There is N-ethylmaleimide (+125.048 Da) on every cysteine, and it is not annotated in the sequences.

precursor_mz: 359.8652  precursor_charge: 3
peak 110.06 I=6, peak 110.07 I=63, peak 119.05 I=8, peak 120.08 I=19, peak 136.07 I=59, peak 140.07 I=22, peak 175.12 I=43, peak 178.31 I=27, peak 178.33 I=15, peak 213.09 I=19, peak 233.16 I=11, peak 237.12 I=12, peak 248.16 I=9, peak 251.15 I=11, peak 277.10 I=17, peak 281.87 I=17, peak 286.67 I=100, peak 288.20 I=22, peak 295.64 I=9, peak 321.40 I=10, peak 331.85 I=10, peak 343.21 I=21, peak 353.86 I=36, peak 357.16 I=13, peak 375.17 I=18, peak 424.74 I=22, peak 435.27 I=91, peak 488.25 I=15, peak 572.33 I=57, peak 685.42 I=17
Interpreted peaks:
m/z 110.07: immonium H
m/z 120.08: immonium F
m/z 136.07: immonium Y
m/z 175.12: y(1)
m/z 213.09: b(2)-NH3
m/z 251.15: int(LH)
m/z 286.67: y(4)²⁺
m/z 288.20: y(2)
m/z 343.21: y(5)²⁺
m/z 353.86: parent-H2O³⁺
m/z 375.17: b(3)-H2O
m/z 424.74: y(6)²⁺
m/z 435.27: y(3)
m/z 488.25: b(4)-H2O
m/z 572.33: y(4)
m/z 685.42: y(5)
Candidate: QTYLHFLR
Probability correct: 99%
Mods: none
Formula: C51H76N14O12
Theoretical neutral mass: 1076.5767 Da
Intensity explained: 77%
Backbone bonds with an ion: 6 of 7
Order not shown by the fragments: Q1-T2

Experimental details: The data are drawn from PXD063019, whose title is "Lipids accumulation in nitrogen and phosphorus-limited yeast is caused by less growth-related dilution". Organisms in this study: Yarrowia lipolytica and Rhodotorula toruloides. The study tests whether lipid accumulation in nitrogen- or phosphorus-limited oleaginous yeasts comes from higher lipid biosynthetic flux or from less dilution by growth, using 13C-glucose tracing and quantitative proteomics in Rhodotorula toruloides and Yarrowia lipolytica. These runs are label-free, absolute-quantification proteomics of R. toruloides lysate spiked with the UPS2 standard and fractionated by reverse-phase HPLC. Experimental condition: strain: IFO0880; material: cells; method: label-free data-dependent acquisition, Orbitrap Fusion Lumos. Digestion enzyme: trypsin. Fragmentation used: HCD.